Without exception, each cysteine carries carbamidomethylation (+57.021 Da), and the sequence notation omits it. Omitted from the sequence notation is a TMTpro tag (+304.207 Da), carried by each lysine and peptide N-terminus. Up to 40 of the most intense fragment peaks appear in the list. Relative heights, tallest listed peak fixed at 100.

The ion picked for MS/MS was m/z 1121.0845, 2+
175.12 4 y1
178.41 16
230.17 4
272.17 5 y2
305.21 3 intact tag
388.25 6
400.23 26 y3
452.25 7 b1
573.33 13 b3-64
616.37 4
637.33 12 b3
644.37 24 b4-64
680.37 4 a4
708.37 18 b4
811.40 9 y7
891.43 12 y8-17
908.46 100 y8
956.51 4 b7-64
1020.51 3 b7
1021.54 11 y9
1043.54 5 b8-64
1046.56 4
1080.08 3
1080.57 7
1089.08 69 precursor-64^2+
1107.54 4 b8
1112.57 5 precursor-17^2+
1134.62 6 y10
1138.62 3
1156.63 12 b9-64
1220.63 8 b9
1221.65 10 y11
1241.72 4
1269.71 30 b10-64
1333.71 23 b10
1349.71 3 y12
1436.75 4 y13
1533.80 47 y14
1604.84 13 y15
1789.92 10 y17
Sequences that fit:
1) M[Oxidation]GQAPSQSLLPPAQDQPR (confidence 0.99)
Modifications: oxidation on M1 | Calculated monoisotopic mass: 2240.1544 Da | Intensity explained: 91% | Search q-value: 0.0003 | Measured neutral mass: 2240.154 Da | Order not shown by the fragments: G2-Q3, P12-D15

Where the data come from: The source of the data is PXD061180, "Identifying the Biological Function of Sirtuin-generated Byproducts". The biological source of the sample is Homo sapiens. Enzyme: trypsin. Fragmentation: HCD; instrument: Orbitrap Fusion Lumos.